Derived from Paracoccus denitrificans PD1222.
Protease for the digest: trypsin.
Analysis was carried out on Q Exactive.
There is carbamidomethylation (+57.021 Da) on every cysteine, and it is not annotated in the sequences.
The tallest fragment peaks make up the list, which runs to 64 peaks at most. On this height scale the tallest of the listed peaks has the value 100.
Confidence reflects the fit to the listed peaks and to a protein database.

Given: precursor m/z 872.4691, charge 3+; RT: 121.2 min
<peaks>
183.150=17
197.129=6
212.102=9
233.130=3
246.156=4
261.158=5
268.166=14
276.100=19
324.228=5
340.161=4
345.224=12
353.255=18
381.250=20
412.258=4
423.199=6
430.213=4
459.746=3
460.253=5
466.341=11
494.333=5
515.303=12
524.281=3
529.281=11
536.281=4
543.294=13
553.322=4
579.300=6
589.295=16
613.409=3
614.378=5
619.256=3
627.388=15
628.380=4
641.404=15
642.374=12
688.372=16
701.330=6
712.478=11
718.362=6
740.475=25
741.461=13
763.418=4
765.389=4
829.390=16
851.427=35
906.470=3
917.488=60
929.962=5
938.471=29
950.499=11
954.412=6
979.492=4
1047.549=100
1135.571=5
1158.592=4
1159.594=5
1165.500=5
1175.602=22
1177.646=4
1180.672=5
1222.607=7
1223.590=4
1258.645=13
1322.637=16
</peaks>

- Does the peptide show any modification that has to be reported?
  Yep: oxidation on M14.

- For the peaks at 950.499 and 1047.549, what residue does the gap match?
  That is a gap of 97.050, so it matches proline (P) (residue mass 97.053).

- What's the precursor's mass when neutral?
  2614.385 Da, which is the difference m/z − 1.00728 multiplied by 3.

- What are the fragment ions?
  246.156	y2 +AR
345.224	y3 +V
460.253	y4 +D
589.295	y5 +E
688.372	y6 +V
851.427	y7 +Y
950.499	y8 +V
1047.549	y9 +P
524.281	y9^2
1175.602	y10 +Q
1322.637	y11 +M[Oxidation]
718.362	y12^2 +L
938.471	y17^2
268.166	b3 +LGP
381.250	b4 +I
494.333	b5 +L
641.404	b6 +F
740.475	b7 +V
1180.672	b12
1158.592	y10-NH3
579.300	y10-H2O^2
1258.645	y11-CH4SO
906.470	y17-CH4SO^2
929.962	y17-NH3^2
979.492	y18-NH3^2
353.255	a4
466.341	a5
613.409	a6
712.478	a7
197.129	VP internal
261.158	LF internal
276.100	M[Oxidation]Q internal
324.228	PIL internal
340.161	PGAN internal
1159.594	y10-NH3 13C

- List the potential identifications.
  LGPILFVPGANTLM[Oxidation]QPVYVEDVAR [99%]
Probably mixed in: MMENLSTFPNPMSSMPGFEALQR, charge 3, m/z 872.40; its peaks: b5 619.256, y8 917.488, b8 954.412, b10 1165.500